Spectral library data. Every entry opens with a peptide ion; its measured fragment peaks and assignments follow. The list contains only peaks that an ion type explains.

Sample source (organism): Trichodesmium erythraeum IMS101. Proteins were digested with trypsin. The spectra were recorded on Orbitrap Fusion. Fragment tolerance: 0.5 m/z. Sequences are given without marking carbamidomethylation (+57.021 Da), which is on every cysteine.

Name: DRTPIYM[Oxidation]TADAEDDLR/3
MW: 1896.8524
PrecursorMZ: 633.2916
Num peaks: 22
136.06 390 imm(Y)
158.03 103 y1-NH3
175.07 150 y1
288.13 801 y2
373.10 97 b3
403.23 163 y3
518.24 135 y4
555.26 334 a5
565.22 95 b5-H2O
583.25 999 b5
584.20 272 b5 13C
647.18 102 y5
718.29 780 y6
719.28 335 y6 13C
746.30 723 b6
747.38 449 b6 13C
833.27 595 y7
893.35 95 b7
904.40 150 y8
988.41 90 y9-NH3
1005.43 195 y9
1006.38 158 y9 13C
ID confidence: high, 99%

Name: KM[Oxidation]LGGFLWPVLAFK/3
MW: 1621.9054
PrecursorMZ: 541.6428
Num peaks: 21
147.09 95 y1
159.08 999 imm(W)
294.12 140 y2
337.69 169 y6 2+
347.21 62 y3-H2O
365.23 162 y3
366.21 47 y3 13C
478.29 293 y4
479.29 91 y4 13C
503.25 45 b5
577.36 139 y5
578.36 57 y5 13C
650.29 274 b6
651.26 100 b6 13C
674.38 913 y6
675.39 370 y6 13C
763.39 444 b7
764.38 207 b7 13C
860.50 85 y7
861.44 54 y7 13C
949.46 43 b8
ID confidence: high, 99%